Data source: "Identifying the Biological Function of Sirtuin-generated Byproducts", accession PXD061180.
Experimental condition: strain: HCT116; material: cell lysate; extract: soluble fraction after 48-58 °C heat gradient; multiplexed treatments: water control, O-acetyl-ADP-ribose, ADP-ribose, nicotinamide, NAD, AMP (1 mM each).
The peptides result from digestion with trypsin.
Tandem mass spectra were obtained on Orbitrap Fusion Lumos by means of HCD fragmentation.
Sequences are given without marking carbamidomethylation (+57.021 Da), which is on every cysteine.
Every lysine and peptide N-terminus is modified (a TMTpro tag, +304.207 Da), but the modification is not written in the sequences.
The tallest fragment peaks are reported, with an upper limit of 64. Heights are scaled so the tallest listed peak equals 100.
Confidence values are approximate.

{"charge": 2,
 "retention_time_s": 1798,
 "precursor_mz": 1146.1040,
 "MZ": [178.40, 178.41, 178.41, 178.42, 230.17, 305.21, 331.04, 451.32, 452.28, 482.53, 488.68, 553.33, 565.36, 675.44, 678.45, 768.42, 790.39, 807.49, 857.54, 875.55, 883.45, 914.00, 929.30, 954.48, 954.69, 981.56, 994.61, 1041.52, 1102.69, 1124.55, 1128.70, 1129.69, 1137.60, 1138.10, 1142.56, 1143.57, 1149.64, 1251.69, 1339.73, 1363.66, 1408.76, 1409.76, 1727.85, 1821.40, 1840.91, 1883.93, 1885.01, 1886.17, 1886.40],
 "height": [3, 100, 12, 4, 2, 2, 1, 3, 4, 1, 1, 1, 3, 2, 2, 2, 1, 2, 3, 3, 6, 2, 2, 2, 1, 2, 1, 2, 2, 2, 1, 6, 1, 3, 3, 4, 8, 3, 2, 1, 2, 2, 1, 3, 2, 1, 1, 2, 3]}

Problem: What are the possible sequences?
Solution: FTSQDASTPASSELNK (99%)

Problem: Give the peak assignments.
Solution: 451.32 is y1+; 565.36 is y2+; 678.45 is y3+; 807.49 is y4+; 981.56 is y6+; 1149.64 is y8+; 1408.76 is y11+; 452.28 is b1+; 553.33 is b2+; 768.42 is b4+; 883.45 is b5+; 954.48 is b6+; 1041.52 is b7+; 1142.56 is b8+; 1124.55 is b8-H2O+; 1137.60 is precursor-NH3++; 305.21 is tag ion; 1138.10 is precursor-NH3++ isotope; 1143.57 is b8+ isotope; 1409.76 is y11+ isotope

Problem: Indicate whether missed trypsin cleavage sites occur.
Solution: Missed sites: 0.

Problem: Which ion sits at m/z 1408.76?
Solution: What appears at m/z 1408.76 is y11+, namely the last 11 residues (ASTPASSELNK), charge 1+.

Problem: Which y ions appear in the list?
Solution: y1, y2, y3, y4, y6, y8 and y11.

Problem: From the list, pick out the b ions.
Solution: b1, b2, b4, b5, b6, b7 and b8.